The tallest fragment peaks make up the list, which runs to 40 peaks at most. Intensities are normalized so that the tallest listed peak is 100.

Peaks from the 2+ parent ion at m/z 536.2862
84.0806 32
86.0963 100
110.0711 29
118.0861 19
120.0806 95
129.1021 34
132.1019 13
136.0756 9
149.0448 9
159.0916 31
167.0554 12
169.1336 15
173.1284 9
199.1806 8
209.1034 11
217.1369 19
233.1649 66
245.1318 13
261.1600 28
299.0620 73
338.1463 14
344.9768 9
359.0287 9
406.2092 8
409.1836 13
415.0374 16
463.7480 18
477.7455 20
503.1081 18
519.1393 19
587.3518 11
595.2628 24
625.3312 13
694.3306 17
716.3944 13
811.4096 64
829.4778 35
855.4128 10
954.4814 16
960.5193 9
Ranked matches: {"FLWAEHAVV": "very strong, 99%"}
PTMs: none
Mass error: +2.7 ppm
Explained intensity: 55%
Bond coverage: 4 of 8
Protein match: Protein-lysine N-methyltransferase SMYD4 (SMYD4, Q8IYR2)
Residues: 690-698
Taxon: Homo sapiens
Observed mass: 1070.558 Da
Residues whose order the peaks leave open: F1-L2, A4-A7
Ion assignments: 86.0963 -> imm L/I | 110.0711 -> imm H | 118.0861 -> y1 | 120.0806 -> imm F | 159.0916 -> imm W | 209.1034 -> internal HA | 233.1649 -> a2 | 261.1600 -> b2 | 338.1463 -> internal AEH | 406.2092 -> y7²⁺ | 409.1836 -> internal AEHA | 477.7455 -> b8²⁺ | 625.3312 -> y6 | 811.4096 -> y7 | 855.4128 -> b7 | 954.4814 -> b8

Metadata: The sample under study is from Homo sapiens. Sample conditions: run type: fraction series; strain: SK-N-MC expressing HLA-A*02:01; material: cells; health: Ewing sarcoma; treatment: interferon gamma; dose: 100 IU/mL; time: 24 h; extract: HLA class I peptides (bb7.2 immunoprecipitation); fraction: 8. The workflow contained no protease digestion step. Tandem mass spectra were obtained on Orbitrap Fusion by means of HCD fragmentation.